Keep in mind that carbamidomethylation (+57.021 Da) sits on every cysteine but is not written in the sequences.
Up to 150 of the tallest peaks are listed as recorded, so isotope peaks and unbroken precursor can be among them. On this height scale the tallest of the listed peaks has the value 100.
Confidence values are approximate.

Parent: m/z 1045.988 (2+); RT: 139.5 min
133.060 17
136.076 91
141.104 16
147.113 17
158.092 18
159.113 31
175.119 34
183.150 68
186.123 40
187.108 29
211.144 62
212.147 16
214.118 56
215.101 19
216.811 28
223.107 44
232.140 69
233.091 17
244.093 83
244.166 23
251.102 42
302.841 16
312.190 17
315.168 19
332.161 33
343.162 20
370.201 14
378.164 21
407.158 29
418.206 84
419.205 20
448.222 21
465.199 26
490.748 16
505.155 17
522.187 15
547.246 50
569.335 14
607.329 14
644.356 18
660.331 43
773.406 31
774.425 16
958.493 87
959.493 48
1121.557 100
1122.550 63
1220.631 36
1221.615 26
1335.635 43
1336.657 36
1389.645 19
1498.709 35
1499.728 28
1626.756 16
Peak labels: y1 175.119; y2 232.140; y4 418.206; y5 547.246; y6 660.331; y7 773.406; y9 958.493; y10 1121.557; y11 1220.631; y12 1335.635; y13 1498.709; y14 1626.756; b2 251.102; b4 465.199; y1-NH3 158.092; b2-H2O 233.091; b3-H2O 332.161; a2 223.107; internal SV-CO 159.113; internal SV 187.108; internal VD 215.101; internal DQ 244.093; internal VDQ 343.162; internal YDV 378.164; internal DQY 407.158; internal VYGQ 448.222; imm. Y 136.076; y9 isotope 959.493
Candidate: YSVDQYDVYGQLIEGEGR
Conf.: 99%
Modifications: none
Monoisotopic mass: 2089.9593 Da
Share of listed intensity explained: 63%
Bonds covered: 13 of 17
Protein: Alpha-2-macroglobulin (PMI1851, B4EZT9)
Protein positions: 964-981

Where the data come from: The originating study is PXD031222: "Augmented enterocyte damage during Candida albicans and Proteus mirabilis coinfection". The study's record names Candida albicans and Proteus mirabilis HI4320. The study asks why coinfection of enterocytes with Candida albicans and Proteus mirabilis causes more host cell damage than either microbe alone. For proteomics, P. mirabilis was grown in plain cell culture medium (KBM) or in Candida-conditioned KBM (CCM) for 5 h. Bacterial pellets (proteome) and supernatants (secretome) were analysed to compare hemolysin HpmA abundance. Recorded for this sample: strain: HI4320; medium: KBM cell culture medium; treatment: none (unconditioned medium); time: 5 h. The peptides come from proteins digested with trypsin. Recorded on Q Exactive HF.